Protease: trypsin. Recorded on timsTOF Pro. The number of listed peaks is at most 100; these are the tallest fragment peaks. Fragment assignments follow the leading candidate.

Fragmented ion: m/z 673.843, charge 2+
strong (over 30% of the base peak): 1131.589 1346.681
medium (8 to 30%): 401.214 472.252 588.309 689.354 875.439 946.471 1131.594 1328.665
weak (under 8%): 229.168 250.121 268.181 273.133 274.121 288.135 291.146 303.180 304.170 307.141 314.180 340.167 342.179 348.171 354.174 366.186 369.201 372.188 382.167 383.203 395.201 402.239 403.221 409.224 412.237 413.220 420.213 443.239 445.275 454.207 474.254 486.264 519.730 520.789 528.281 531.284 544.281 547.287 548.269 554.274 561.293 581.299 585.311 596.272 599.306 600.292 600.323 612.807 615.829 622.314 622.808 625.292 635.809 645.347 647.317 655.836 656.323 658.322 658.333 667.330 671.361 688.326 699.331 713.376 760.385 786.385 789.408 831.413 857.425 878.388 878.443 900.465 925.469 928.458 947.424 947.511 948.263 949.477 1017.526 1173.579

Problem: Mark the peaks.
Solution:
303.180  y3
402.239  y4
531.284  y5
588.309  y6
689.354  y7
875.439  y8
946.471  y9
1131.589  y10
401.214  b3
472.252  b4
658.333  b5
857.425  y8-H2O
928.458  y9-H2O
383.203  b3-H2O
1346.681  parent
288.135  int WT
314.180  int QK[Carbamidomethyl]
443.239  int K[Carbamidomethyl]AW

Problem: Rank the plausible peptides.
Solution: SQK[Carbamidomethyl]AWTGEVGAR
Match probability: 0.90

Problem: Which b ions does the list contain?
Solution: b3, b4 and b5.

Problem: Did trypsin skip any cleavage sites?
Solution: It has none.